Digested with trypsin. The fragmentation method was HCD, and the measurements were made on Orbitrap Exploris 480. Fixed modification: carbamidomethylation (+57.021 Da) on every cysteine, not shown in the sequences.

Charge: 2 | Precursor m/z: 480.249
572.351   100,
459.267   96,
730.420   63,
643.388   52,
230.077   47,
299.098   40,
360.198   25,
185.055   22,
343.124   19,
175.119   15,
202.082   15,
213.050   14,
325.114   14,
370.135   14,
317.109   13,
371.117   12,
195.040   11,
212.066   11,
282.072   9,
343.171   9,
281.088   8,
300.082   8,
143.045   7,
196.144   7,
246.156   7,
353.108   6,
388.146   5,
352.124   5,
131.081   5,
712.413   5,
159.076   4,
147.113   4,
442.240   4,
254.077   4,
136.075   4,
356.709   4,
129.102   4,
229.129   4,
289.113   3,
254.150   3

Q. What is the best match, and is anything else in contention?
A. DNSAIVNAR [secure, 99%]

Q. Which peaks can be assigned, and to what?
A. internal-SA-CO = 131.081, internal-SA = 159.076, y1 = 175.119, a2 = 202.082, b2-H2O = 212.066, b2-NH3 = 213.050, y2-NH3 = 229.129, b2 = 230.077, y2 = 246.156, a3 = 289.113, b3-H2O = 299.098, b3-NH3 = 300.082, b3 = 317.109, y3-NH3 = 343.171, y7-H2O²⁺ = 356.709, y3 = 360.198, b4-H2O = 370.135, b4-NH3 = 371.117, b4 = 388.146, y4-NH3 = 442.240, y4 = 459.267, y5 = 572.351, y6 = 643.388, y7-H2O = 712.413, y7 = 730.420

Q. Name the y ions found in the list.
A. y1, y2, y3, y4, y5, y6 and y7.